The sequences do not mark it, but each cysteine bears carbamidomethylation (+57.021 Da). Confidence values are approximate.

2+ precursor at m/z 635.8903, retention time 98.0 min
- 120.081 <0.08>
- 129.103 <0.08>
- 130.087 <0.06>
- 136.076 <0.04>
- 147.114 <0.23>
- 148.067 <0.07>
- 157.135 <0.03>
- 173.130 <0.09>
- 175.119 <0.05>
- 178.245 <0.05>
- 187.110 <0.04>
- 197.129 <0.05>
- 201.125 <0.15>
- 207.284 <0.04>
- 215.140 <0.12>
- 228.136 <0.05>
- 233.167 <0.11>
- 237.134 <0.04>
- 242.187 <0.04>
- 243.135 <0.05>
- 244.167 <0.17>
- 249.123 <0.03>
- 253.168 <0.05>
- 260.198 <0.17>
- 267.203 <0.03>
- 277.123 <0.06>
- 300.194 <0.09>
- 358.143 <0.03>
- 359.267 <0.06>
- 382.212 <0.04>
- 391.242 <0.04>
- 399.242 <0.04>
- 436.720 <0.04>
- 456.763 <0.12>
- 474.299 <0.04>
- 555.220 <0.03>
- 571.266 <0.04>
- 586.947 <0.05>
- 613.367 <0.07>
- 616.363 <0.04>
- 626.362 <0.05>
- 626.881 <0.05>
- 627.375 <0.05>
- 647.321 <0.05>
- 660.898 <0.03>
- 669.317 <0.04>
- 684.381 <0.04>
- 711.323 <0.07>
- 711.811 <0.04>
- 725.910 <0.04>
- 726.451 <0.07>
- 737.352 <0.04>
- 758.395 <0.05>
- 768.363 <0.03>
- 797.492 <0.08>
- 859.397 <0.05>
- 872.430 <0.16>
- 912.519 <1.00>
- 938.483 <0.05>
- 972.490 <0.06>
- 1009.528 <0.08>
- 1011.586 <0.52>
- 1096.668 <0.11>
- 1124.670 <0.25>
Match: LRETILADVIK, near certain, 99%
PTMs: none
Elemental formula: C57H103N15O17
Share of listed intensity explained: 56%
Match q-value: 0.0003
Source protein: Probable S-adenosylmethionine synthase 1 (sams-1, O17680)
Precursor neutral mass: 1269.766 Da
Order taken from the database: L1-E3, T4-I5
What each peak is:
- 120.081 <0.08> = n/a
- 129.103 <0.08> = y1-H2O
- 130.087 <0.06> = y1-NH3
- 136.076 <0.04> = n/a
- 147.114 <0.23> = y1
- 148.067 <0.07> = n/a
- 157.135 <0.03> = n/a
- 173.130 <0.09> = n/a
- 175.119 <0.05> = n/a
- 178.245 <0.05> = n/a
- 187.110 <0.04> = n/a
- 197.129 <0.05> = int TI-H2O
- 201.125 <0.15> = n/a
- 207.284 <0.04> = n/a
- 215.140 <0.12> = int TI
- 228.136 <0.05> = n/a
- 233.167 <0.11> = n/a
- 237.134 <0.04> = n/a
- 242.187 <0.04> = y2-H2O
- 243.135 <0.05> = n/a
- 244.167 <0.17> = n/a
- 249.123 <0.03> = n/a
- 253.168 <0.05> = b2-NH3
- 260.198 <0.17> = y2
- 267.203 <0.03> = n/a
- 277.123 <0.06> = n/a
- 300.194 <0.09> = n/a
- 358.143 <0.03> = n/a
- 359.267 <0.06> = y3
- 382.212 <0.04> = b3-NH3
- 391.242 <0.04> = n/a
- 399.242 <0.04> = b3
- 436.720 <0.04> = n/a
- 456.763 <0.12> = b8^2+
- 474.299 <0.04> = y4
- 555.220 <0.03> = n/a
- 571.266 <0.04> = n/a
- 586.947 <0.05> = n/a
- 613.367 <0.07> = b5
- 616.363 <0.04> = n/a
- 626.362 <0.05> = n/a
- 626.881 <0.05> = p-H2O^2+
- 627.375 <0.05> = p-NH3^2+
- 647.321 <0.05> = n/a
- 660.898 <0.03> = n/a
- 669.317 <0.04> = n/a
- 684.381 <0.04> = n/a
- 711.323 <0.07> = n/a
- 711.811 <0.04> = n/a
- 725.910 <0.04> = n/a
- 726.451 <0.07> = b6
- 737.352 <0.04> = n/a
- 758.395 <0.05> = n/a
- 768.363 <0.03> = n/a
- 797.492 <0.08> = b7
- 859.397 <0.05> = n/a
- 872.430 <0.16> = n/a
- 912.519 <1.00> = b8
- 938.483 <0.05> = n/a
- 972.490 <0.06> = n/a
- 1009.528 <0.08> = n/a
- 1011.586 <0.52> = b9
- 1096.668 <0.11> = n/a
- 1124.670 <0.25> = b10

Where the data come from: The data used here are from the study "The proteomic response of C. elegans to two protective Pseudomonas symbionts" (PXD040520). Biological source: Caenorhabditis elegans. Sample conditions: material: whole body; genotype: wild type; treatment: Escherichia coli OP50 (control); time: 12 h post L4 (young adult); medium: peptone-free medium plates. Digestion protease: trypsin. Note that the data were acquired on Orbitrap Fusion Lumos with HCD fragmentation.